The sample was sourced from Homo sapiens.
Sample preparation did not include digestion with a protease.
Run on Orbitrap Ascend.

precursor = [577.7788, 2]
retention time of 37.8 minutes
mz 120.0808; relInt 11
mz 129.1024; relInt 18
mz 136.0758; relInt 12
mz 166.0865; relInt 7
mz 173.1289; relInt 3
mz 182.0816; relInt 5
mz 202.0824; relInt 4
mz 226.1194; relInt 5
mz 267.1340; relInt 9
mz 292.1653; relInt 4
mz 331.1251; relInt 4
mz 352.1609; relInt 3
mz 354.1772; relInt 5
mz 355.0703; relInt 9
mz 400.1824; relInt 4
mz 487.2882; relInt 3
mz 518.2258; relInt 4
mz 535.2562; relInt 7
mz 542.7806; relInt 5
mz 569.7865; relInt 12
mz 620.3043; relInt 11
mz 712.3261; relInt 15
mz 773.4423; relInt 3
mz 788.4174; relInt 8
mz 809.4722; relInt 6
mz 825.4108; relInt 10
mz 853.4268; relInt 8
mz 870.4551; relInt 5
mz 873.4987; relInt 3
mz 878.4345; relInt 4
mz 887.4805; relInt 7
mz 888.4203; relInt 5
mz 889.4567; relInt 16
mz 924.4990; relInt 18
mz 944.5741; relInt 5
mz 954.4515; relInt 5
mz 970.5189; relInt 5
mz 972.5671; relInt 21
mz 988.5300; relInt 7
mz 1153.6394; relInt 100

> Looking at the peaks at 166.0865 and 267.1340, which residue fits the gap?
The residue matching the gap of 101.0475 is threonine (T), residue mass 101.0477.

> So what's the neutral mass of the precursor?
Multiplying (m/z − 1.00728) by 2 gives a neutral mass of 1153.543 Da.

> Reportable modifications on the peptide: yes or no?
Nope.

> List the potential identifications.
{"YKDQPQQTF": "99%"}

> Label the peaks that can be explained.
136.08 [immonium Y]; 620.30 [y5+]; 120.08 [immonium F]; 267.13 [y2+]; 166.09 [y1+]; 535.26 [b4+]; 888.42 [b7+]; 292.17 [b2+]; 518.23 [b4-NH3+]
Probable co-eluting peptide: NSELGSETRY/2 at m/z 578.27, with 182.08 [y1+]; 202.08 [b2+]; 331.13 [b3+]; 712.33 [y6+]; 825.41 [y7+]; 954.45 [y8+]